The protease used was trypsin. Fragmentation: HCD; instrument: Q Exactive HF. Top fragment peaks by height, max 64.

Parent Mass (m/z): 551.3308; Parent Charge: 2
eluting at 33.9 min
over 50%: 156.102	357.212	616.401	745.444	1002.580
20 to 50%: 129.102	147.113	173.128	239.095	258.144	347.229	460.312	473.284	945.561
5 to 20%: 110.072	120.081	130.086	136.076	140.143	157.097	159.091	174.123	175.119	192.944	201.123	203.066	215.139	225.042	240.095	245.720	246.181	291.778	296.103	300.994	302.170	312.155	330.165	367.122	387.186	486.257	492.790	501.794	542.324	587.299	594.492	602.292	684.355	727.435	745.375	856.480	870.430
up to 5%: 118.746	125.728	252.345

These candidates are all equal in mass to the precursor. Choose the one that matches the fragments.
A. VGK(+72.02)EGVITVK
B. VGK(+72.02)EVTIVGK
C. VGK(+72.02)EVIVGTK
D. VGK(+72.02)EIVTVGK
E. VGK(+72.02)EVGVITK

A, peptide VGK(+72.02)EGVITVK.

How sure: good, 90%
Annotation: y1 +K (147.113); y2 +V (246.181); y3 +T (347.229); y4 +I (460.312); y6 +GV (616.401); y7 +E (745.444); y8 +K(+72.02) (945.561); y8 2+ (473.284); y9 +G (1002.580); y9 2+ (501.794); b2 +VG (157.097); b3 +K(+72.02) (357.212); b4 +E (486.257); b8 (856.480); y1-NH3 (130.086); y7-H2O (727.435); y9-H2O 2+ (492.790); a2 (129.102); prec-H2O 2+ (542.324); int TV-CO (173.128); int TV (201.123); int IT (215.139); int GK(+72.02) (258.144); int K(+72.02)E-CO (302.170); int K(+72.02)E-H2O (312.155); int K(+72.02)E (330.165); int GK(+72.02)E (387.186)